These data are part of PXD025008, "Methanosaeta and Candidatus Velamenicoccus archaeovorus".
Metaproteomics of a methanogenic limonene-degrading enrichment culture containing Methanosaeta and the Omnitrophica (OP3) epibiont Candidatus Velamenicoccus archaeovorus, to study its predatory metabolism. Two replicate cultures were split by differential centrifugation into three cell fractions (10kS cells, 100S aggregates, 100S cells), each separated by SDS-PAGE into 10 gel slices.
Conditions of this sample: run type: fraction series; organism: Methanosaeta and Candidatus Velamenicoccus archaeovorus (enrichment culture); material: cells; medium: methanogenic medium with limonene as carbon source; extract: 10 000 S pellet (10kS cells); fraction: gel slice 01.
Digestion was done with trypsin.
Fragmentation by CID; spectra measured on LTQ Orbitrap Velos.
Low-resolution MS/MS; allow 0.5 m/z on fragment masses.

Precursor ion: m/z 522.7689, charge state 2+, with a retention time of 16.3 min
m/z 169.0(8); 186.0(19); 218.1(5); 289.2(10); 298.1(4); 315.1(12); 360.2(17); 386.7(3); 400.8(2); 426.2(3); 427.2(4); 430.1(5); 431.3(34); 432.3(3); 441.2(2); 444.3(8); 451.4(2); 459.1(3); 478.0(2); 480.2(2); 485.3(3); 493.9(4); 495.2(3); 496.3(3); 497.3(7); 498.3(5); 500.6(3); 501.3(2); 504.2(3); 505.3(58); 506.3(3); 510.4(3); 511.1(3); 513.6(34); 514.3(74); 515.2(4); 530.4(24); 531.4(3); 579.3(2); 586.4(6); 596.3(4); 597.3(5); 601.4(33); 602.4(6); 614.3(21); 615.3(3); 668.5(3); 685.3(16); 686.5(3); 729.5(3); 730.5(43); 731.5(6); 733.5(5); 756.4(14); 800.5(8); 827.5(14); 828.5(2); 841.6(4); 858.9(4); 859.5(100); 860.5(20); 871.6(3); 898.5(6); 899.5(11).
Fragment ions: 218.1 y2 | 289.2 y3 | 360.2 y4 | 431.3 y5 | 530.4 y6 | 601.4 y7 | 730.5 y8 | 859.5 y9 | 186.0 b2 | 315.1 b3 | 444.3 b4 | 614.3 b6 | 685.3 b7 | 756.4 b8 | 827.5 b9 | 898.5 b10 | 169.0 b2-NH3 | 298.1 b3-NH3 | 426.2 b4-H2O | 427.2 b4-NH3 | 497.3 b5-H2O | 596.3 b6-H2O | 597.3 b6-NH3 | 513.6 prec-H2O++ | 432.3 y5 isotope | 531.4 y6 isotope | 602.4 y7 isotope | 615.3 b6 isotope | 686.5 b7 isotope | 731.5 y8 isotope | 828.5 b9 isotope | 860.5 y9 isotope
Possible sequences:
  GQEEAVAAAAK	99%
Mods: none
Formula: C43H73N13O17
Calculated mass: 1043.5247 Da
Precursor error: -1.4 ppm
Explained intensity: 67%
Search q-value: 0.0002
Measured neutral mass: 1043.523 Da
Stretches of unproven order: G1-Q2